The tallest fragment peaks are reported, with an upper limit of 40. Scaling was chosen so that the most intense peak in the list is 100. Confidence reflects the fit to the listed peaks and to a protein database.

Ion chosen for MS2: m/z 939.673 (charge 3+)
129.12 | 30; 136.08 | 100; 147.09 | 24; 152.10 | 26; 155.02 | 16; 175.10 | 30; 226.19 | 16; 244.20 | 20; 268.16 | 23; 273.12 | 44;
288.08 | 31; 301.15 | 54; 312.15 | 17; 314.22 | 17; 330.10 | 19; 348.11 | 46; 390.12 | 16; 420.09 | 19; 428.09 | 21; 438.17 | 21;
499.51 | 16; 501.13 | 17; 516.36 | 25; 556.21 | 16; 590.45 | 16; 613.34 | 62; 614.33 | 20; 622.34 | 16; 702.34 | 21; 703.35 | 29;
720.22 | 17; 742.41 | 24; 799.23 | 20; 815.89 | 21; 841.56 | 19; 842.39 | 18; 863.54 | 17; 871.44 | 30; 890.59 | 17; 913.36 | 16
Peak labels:
136.08: imm(Y)
175.10: y1
273.12: a2
288.08: y2
301.15: b2
420.09: b3-H2O
438.17: b3
516.36: y4
613.34: y5
614.33: y5 isotope
742.41: y6
871.44: y7
Plausible peptides:
1. YHHVNS[Phospho]YDEDDT[Phospho]T[Phospho]EEEPVEIR, 0.75
2. YHHVNS[Phospho]Y[Phospho]DEDDTT[Phospho]EEEPVEIR, 0.10
3. YHHVNS[Phospho]Y[Phospho]DEDDT[Phospho]TEEEPVEIR, 0.10
4. YHHVNSY[Phospho]DEDDT[Phospho]T[Phospho]EEEPVEIR, 0.05
The fragments leave the site open.
From protein: Microtubule-associated serine/threonine-protein kinase 1 (Mast1, Q9R1L5) | Location: 684-704 | Measured neutral mass: 2815.997 Da

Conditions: Sampled organism(s): Mus musculus. Measured on Orbitrap Fusion Lumos. Fragment masses are of low resolution, good to about 0.5 m/z.